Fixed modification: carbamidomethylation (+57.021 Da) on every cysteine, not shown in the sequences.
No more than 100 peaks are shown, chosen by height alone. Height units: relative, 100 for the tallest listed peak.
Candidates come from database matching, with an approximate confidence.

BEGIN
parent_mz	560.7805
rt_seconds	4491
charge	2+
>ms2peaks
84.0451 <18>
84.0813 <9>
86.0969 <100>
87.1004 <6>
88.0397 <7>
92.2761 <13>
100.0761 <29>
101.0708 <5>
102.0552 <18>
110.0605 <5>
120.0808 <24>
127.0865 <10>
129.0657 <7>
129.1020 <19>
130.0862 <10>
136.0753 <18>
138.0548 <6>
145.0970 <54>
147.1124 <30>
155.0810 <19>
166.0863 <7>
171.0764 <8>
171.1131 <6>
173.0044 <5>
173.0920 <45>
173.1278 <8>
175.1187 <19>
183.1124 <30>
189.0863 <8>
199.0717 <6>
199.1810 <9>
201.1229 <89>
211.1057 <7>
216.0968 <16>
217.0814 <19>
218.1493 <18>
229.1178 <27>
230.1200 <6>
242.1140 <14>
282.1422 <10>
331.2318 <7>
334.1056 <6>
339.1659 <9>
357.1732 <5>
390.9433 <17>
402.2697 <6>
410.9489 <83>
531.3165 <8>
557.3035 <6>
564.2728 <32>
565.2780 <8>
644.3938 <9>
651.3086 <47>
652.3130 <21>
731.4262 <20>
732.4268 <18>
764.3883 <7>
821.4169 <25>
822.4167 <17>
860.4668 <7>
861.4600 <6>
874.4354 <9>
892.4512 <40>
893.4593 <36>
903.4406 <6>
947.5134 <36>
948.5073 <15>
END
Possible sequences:
1) EVAGLSPYER - 90%
Molecular formula: C49H77N13O17 | Share of listed intensity explained: 47% | Protein: 60S ribosomal protein L36 (RL36, B8BZT3) | Residues: 45-54 | Order not fixed by the main ion series: E1-V2, P7-E9
Fragment ions:
84.0451 immonium E-H2O
86.0969 immonium L/I
87.1004 immonium L/I M+1
101.0708 int AG-CO
102.0552 a1
129.0657 int AG
136.0753 immonium Y
171.1131 int VA
175.1187 y1
201.1229 a2
211.1057 b2-H2O
229.1178 b2
230.1200 b2 M+1
282.1422 b3-H2O
339.1659 b4-H2O
357.1732 b4
557.3035 b6
564.2728 y4
565.2780 y4 M+1
651.3086 y5
652.3130 y5 M+1
764.3883 y6
821.4169 y7
822.4167 y7 M+1
874.4354 y8-H2O
892.4512 y8
893.4593 y8 M+1
Another precursor seems to contribute: ATSESLEAIAK, charge 2, m/z 560.30; its peaks: y1 147.1124, b2 173.0920, y2 218.1493, y3 331.2318, y4 402.2697, y5 531.3165, y6 644.3938, y7 731.4262, y8 860.4668

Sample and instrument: The sample: organism: Thalassiosira pseudonana; strain: CCMP1335; material: whole cells; treatment: zinc added (no cobalt); time: log phase; medium: EDTA-buffered trace metal seawater medium. Digestion was done with trypsin. The mass spectrometer used for acquisition was Q Exactive.